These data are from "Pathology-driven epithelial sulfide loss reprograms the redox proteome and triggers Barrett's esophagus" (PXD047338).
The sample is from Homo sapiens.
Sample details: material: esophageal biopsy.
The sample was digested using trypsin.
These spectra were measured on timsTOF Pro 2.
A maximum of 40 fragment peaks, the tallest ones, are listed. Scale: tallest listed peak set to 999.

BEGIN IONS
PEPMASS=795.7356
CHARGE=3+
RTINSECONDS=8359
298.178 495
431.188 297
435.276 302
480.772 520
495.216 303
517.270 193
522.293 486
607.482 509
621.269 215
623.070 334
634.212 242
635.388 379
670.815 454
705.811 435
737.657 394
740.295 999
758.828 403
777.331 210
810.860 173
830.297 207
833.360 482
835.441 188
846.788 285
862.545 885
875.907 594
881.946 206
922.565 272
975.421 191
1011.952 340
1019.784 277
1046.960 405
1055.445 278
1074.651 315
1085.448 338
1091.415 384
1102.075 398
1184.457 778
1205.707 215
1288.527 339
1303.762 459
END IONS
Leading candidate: GKTM(+15.99)ADSSYQPEVLNILSFLR
Match confidence: 0.90
Modifications: oxidation on M4 | Formula: C105H169N27O34S | Theoretical neutral mass: 2384.2046 Da | Precursor mass error: -8.2 ppm | Share of listed intensity explained: 20% | Backbone bonds with an ion: 6 of 20 | Order not shown by the fragments: G1-Q10, P11-E12, L14-I16, F19-R21
Explained peaks: {"875.907": "b16^2", "522.293": "y4", "705.811": "b13^2", "635.388": "y5", "1085.448": "b10", "1074.651": "y9", "435.276": "y3", "810.860": "b15-NH3^2"}